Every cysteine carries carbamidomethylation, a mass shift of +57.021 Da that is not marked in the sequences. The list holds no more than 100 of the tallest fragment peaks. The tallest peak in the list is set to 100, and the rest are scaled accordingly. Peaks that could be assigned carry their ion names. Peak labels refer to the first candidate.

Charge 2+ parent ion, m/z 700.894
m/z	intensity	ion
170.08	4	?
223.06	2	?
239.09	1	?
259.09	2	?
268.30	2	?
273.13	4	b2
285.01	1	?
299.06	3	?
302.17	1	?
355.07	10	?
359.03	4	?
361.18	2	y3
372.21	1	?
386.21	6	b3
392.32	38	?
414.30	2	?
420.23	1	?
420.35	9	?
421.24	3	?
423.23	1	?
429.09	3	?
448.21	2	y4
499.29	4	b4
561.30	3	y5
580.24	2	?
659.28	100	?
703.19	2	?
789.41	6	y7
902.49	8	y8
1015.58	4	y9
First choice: [+27.9949]-LMLLLEVISGER
Estimated confidence: highly likely
Mods: formylation on the N-terminus; Monoisotopic mass: 1399.7745 Da; Matched intensity: 17%; Bond coverage: 7 of 11; Neutral mass: 1399.773 Da; Residues whose order the peaks leave open: L1-M2, E6-V7, G10-R12

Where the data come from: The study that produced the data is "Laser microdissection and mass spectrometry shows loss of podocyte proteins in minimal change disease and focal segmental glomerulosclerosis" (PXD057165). The sample derives from Homo sapiens. Recorded for this sample: material: kidney glomeruli (laser-microdissected, FFPE biopsy); clinical group: membranous nephropathy. Digest: trypsin. Recorded on Q Exactive.